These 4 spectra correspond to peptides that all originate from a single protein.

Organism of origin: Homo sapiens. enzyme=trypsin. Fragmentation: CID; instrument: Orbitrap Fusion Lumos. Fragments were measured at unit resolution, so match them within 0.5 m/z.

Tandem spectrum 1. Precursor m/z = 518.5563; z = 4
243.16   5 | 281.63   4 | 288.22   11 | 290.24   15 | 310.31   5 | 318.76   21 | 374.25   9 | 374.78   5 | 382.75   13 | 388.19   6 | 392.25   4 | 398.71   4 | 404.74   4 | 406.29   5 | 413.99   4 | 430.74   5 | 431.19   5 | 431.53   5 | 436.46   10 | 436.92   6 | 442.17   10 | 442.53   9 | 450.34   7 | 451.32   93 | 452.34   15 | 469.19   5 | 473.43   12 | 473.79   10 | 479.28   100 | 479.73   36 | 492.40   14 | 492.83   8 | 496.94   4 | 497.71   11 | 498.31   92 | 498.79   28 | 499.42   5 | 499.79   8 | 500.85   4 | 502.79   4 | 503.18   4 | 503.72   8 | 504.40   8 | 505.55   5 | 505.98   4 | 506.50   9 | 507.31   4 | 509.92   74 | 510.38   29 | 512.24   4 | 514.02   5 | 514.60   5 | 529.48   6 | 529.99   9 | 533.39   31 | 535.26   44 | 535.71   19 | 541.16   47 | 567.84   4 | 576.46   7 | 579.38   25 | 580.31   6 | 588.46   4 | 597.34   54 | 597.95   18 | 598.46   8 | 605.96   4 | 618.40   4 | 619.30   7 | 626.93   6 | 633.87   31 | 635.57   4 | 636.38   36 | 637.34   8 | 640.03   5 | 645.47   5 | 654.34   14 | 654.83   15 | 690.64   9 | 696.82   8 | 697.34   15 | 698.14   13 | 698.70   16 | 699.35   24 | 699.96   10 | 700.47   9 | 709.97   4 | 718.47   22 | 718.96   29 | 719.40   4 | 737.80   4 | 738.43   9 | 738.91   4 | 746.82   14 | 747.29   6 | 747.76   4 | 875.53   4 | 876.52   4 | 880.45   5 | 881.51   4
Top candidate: [TMTpro]-K[TMTpro]AEGAQNQGQK[TMTpro]
Probability correct: 99%
Not ruled out: none in contention
Identified fragments: 451.32 y1; 597.34 b6++; 636.38 y3; 533.39 b5++; 579.38 y2; 718.47 b8++; 318.76 y3++; 452.34 y1 13C; 290.24 y2++; 746.82 b9++; 654.34 b7++; 382.75 y4++; 637.34 y3 13C; 580.31 y2 13C

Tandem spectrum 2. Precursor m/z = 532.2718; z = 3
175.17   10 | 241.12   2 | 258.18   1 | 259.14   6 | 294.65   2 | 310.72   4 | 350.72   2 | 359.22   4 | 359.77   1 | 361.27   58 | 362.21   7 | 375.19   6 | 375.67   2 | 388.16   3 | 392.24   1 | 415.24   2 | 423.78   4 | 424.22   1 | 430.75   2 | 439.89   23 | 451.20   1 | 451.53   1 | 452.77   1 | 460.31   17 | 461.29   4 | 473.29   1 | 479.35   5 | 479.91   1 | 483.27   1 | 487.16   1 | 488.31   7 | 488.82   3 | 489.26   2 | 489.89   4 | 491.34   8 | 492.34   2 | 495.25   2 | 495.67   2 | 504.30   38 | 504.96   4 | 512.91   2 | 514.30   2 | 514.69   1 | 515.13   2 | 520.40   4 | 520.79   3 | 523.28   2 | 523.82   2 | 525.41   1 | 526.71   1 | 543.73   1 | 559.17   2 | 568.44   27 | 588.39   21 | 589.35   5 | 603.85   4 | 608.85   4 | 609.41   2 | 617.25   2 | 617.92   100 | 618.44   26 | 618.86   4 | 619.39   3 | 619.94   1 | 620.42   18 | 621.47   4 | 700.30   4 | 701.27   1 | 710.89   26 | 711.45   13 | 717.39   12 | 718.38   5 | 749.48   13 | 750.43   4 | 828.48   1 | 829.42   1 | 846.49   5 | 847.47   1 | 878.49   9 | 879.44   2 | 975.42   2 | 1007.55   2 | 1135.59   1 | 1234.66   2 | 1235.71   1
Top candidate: [TMTpro]-SVEEEEQVWR
Probability correct: 99%
Not ruled out: none in contention
Identified fragments: 617.92 b8++; 361.27 y2; 504.30 b6++; 568.44 b7++; 710.89 b9++; 439.89 b5++; 588.39 y4; 620.42 b3; 460.31 y3; 749.48 b4; 717.39 y5; 175.17 y1; 878.49 b5; 491.34 b2; 362.21 y2 13C; 488.31 y7++; 846.49 y6; 718.38 y5 13C; 479.35 y7-H2O++; 589.35 y4 13C; 608.85 b8-H2O++; 461.29 y3 13C; 423.78 y6++; 750.43 b4 13C; 621.47 b3 13C; 359.22 y5++; 879.44 b5 13C; 1234.66 b8; 1007.55 b6; 430.75 b5-H2O++; 975.42 y7; 492.34 b2 13C; 1235.71 b8 13C; 1135.59 b7; 847.47 y6 13C

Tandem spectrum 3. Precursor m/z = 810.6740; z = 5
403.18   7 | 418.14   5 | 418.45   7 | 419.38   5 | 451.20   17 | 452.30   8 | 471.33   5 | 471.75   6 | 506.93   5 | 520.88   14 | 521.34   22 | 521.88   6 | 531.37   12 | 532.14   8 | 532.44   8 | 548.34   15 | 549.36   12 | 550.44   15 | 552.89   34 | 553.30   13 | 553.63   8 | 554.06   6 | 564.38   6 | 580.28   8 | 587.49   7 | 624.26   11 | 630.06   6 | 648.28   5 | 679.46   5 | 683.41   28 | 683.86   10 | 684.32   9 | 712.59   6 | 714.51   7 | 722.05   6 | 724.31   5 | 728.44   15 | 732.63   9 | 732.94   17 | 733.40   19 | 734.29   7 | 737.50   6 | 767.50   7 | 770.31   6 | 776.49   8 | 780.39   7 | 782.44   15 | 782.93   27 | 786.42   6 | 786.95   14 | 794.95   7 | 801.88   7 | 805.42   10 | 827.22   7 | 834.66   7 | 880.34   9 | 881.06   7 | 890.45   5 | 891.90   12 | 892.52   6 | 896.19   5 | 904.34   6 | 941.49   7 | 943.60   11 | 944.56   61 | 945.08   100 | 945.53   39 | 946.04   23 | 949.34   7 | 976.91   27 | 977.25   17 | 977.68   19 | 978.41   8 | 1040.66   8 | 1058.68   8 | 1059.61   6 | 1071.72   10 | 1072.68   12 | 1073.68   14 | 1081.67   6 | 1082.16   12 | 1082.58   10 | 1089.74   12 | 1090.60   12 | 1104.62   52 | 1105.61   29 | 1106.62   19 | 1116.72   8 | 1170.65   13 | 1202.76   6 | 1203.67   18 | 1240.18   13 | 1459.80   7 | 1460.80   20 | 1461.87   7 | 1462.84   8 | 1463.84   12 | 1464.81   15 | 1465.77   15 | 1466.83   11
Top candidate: [TMTpro]-EPVRAPAVAVAPTPVQPPIIVAPVATVPAMPQEK[TMTpro]
Probability correct: 99%
Not ruled out: none in contention
Identified fragments: 944.56 b16++; 1104.62 y7; 552.89 y7++; 1105.61 y7 13C; 683.41 b11++; 1203.67 y8; 451.20 y1; 782.44 b13++; 1240.18 b22++; 1463.84 y26++; 531.37 b2; 805.42 y4; 580.28 y2; 1462.84 b12; 1081.67 y18++

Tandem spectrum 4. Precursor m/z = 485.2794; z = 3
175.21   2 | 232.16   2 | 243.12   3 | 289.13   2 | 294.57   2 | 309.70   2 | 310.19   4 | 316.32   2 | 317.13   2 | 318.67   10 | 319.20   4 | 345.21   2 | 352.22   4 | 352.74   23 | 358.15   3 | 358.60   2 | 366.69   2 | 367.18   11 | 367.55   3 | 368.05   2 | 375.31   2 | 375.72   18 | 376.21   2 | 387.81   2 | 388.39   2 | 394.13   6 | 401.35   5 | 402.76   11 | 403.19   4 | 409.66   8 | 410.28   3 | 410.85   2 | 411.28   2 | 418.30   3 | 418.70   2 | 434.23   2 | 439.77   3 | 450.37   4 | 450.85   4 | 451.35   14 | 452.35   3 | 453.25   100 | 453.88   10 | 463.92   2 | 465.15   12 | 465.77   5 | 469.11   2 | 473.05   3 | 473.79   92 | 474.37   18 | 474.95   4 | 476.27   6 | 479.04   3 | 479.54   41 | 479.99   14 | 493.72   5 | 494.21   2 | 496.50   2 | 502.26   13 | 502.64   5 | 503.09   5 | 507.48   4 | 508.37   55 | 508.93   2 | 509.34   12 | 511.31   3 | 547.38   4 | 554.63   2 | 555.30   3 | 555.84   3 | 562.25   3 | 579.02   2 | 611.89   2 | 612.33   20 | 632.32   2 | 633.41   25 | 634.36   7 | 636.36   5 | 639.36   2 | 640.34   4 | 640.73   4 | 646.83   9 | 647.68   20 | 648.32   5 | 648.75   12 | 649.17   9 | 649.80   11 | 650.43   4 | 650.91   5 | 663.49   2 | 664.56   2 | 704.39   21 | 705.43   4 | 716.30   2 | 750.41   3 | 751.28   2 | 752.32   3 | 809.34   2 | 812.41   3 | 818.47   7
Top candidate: [TMTpro]-ADAAANQGK[TMTpro]
Probability correct: 99%
Not ruled out: none in contention
Identified fragments: 473.79 b7++; 508.37 y2; 479.54 precursor-H2O+++; 633.41 b4; 352.74 b5++; 704.39 b5; 375.72 y4++; 451.35 y1; 502.26 b8++; 318.67 y3++; 409.66 b6++; 818.47 b6; 634.36 b4 13C; 636.36 y3; 705.43 b5 13C; 750.41 y4; 452.35 y1 13C; 562.25 b3; 751.28 y4 13C

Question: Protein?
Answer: Ribosome-binding protein 1 (RRBP1, Q9P2E9).

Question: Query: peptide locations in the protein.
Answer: EPVRAPAVAVAPTPVQPPIIVAPVATVPAMPQEK (98-131), KAEGAQNQGQK (501-511), ADAAANQGK (590-598), SVEEEEQVWR (1148-1157).

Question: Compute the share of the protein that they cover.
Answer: covered=64; length=1410 residues; coverage=5%